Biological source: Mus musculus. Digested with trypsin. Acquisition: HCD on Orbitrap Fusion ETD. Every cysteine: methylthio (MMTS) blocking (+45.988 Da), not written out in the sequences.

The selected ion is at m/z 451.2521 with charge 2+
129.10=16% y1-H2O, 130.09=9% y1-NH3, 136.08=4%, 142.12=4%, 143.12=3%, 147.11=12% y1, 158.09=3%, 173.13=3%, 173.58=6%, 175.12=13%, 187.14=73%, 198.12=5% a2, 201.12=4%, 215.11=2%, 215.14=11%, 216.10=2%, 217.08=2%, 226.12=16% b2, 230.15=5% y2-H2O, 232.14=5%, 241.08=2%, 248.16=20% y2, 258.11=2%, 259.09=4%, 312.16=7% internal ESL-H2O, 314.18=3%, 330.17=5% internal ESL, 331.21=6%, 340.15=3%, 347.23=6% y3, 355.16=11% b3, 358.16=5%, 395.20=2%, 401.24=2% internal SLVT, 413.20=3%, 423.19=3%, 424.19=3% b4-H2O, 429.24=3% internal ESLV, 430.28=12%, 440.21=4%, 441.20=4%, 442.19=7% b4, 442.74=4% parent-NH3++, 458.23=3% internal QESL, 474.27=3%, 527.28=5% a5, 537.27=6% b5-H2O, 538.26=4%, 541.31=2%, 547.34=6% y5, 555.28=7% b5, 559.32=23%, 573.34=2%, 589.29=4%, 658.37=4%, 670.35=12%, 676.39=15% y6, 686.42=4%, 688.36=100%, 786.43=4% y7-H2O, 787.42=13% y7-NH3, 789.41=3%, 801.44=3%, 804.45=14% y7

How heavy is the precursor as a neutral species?
Multiplying (m/z − 1.00728) by 2 gives a neutral mass of 900.490 Da.

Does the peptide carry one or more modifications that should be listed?
No, none to report.

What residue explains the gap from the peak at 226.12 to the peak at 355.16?
They sit 129.04 apart, and that matches glutamate (E) (residue mass 129.04).

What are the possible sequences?
PQESLVTK
Probability correct: 0.99

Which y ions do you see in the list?
y1, y2, y3, y5, y6 and y7.